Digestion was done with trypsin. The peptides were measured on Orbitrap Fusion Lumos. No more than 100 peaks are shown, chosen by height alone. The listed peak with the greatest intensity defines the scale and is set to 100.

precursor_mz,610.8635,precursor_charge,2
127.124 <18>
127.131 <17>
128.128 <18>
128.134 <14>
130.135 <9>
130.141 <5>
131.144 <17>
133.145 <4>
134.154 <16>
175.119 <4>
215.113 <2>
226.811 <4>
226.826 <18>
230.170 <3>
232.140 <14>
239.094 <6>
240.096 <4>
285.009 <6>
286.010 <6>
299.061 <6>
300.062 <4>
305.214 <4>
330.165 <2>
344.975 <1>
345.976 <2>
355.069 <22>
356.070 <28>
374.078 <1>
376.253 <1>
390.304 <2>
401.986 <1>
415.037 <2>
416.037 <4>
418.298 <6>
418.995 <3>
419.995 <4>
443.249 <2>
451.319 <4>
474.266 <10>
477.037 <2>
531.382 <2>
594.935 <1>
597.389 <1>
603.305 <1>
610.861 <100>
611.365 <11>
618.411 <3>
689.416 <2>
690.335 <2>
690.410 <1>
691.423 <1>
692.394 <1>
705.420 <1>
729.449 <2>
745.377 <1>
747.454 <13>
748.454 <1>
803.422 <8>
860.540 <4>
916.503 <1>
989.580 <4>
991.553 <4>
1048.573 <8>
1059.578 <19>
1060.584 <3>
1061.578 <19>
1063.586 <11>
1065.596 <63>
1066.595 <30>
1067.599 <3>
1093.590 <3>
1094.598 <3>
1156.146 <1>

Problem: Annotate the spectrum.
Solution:
  175.119 y1 +R
  232.140 y2 +G
  474.266 y4 +IE
  603.305 y5 +E
  690.335 y6 +S
  803.422 y7 +L
  418.298 b1 +(tmtpro)-I
  531.382 b2 +L
  618.411 b3 +S
  747.454 b4 +E
  860.540 b5 +I
  989.580 b6 +E
  215.113 y2-NH3
  729.449 b4-H2O
  390.304 a1
  610.861 p++
  330.165 int LSE
  443.249 int LSEI
  305.214 tag ion
  127.124 reporter ion
  127.131 reporter ion
  128.128 reporter ion
  128.134 reporter ion
  130.135 reporter ion
  130.141 reporter ion
  131.144 reporter ion
  133.145 reporter ion
  134.154 reporter ion
  611.365 p++ isotope
  748.454 b4 isotope

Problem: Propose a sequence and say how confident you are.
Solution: (tmtpro)-ILSEIEGR
ID confidence: firm

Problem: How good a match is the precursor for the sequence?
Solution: +2.3 ppm, based on a calculated m/z of 610.8621.

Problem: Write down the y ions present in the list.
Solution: y1, y2, y4, y5, y6 and y7.